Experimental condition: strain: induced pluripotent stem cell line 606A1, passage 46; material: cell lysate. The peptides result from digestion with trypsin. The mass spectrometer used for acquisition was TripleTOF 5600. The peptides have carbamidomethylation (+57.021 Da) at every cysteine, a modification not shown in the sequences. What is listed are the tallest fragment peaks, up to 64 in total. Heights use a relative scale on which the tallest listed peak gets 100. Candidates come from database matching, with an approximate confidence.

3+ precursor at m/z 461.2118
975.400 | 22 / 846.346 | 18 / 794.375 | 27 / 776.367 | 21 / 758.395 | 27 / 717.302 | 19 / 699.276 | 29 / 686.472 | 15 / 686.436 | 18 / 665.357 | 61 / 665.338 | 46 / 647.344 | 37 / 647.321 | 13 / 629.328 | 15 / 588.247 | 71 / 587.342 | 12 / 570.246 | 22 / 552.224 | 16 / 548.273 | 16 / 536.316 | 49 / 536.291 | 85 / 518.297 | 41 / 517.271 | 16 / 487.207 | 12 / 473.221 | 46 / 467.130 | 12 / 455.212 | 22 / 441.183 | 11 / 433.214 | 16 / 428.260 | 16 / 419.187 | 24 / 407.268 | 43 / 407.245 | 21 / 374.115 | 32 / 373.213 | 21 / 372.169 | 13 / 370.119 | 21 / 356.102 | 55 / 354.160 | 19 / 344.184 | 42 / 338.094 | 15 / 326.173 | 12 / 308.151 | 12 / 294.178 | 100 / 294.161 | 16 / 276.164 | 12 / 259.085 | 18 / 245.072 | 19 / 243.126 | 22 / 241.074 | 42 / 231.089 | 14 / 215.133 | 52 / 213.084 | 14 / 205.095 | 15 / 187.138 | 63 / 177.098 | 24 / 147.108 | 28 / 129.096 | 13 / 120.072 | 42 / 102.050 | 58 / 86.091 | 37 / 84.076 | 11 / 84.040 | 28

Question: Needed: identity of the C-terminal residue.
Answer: That is lysine (K).

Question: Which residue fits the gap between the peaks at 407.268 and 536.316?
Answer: The separation is 129.048, consistent with glutamate (E) at residue mass 129.043.

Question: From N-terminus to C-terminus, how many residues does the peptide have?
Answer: 11 residues.

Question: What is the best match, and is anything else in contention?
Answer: TLEEDEEELFK, very strong

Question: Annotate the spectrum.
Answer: 294.178: y2, 588.247: b5, 665.357: y5, 536.316: y4, 473.221: b4, 407.268: y3, 344.184: b3, 518.297: y4-H2O, 647.344: y5-H2O, 699.276: b6-H2O, 455.212: y7++, 975.400: b8, 570.246: b5-H2O, 776.367: y6-H2O, 717.302: b6, 846.346: b7, 487.207: int LEED, 326.173: b3-H2O